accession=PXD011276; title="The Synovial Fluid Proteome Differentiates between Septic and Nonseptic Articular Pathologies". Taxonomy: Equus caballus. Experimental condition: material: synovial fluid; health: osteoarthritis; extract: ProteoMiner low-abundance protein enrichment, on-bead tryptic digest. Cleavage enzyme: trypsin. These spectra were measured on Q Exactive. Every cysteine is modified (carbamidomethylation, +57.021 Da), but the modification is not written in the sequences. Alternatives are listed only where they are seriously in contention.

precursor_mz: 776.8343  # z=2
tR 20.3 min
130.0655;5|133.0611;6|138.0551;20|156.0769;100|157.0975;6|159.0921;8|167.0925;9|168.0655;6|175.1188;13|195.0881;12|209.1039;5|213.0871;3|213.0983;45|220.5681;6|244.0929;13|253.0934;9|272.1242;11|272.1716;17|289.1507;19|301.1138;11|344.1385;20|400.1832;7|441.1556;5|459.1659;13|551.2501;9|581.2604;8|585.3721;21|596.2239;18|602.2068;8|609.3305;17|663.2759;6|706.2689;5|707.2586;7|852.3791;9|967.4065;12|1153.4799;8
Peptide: VGDQWDKQHDMGH
Confidence in the match: very strong, 99%
Other contenders: none
Mods: none | Molecular formula: C65H93N21O22S | Calculated mass: 1551.6525 Da | Mass error: +1.0 ppm | Bond coverage: 10 of 12 | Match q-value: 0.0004 | Protein's organism: Equus caballus | Measured neutral mass: 1551.654 Da | Termini: one end was not made by the enzyme | Stretches of unproven order: V1-G2, K7-Q8
Fragment matches: y1 = 156.0769 | y2 = 213.0983 | y3 = 344.1385 | y4 = 459.1659 | y5 = 596.2239 | y7 = 852.3791 | y8 = 967.4065 | y9 = 1153.4799 | b2 = 157.0975 | b3 = 272.1242 | b4 = 400.1832 | y2-H2O = 195.0881 | y4-H2O = 441.1556 | y6-H2O = 706.2689 | y6-NH3 = 707.2586 | int. DQ = 244.0929 | int. HD = 253.0934 | int. GDQ = 301.1138 | immonium W = 159.0921